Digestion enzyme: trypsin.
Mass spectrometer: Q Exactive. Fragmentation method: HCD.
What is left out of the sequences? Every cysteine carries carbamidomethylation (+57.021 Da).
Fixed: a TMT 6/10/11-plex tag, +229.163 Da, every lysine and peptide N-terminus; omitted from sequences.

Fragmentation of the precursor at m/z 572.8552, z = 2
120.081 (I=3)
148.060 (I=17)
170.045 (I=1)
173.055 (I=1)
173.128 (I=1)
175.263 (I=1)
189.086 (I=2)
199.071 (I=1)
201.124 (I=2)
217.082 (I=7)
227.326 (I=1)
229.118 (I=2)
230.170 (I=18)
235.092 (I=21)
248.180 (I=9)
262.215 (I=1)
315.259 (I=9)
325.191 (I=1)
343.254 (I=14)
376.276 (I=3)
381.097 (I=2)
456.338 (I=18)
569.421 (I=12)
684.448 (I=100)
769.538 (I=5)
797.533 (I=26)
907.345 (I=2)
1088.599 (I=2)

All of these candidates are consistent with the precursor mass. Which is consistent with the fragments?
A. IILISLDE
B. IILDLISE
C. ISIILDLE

Chosen: B (IILDLISE).

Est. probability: 85%
Not ruled out: LIIDILSE 10%
Annotated peaks for the leading candidate:
m/z 684.448: b4
m/z 797.533: b5
m/z 235.092: y2
m/z 230.170: whole tag
m/z 456.338: b2
m/z 148.060: y1
m/z 343.254: b1
m/z 569.421: b3
m/z 315.259: a1
m/z 217.082: y2-H2O
m/z 769.538: a5
m/z 229.118: int(LD)
m/z 201.124: int(IS)
m/z 173.128: int(IS-CO)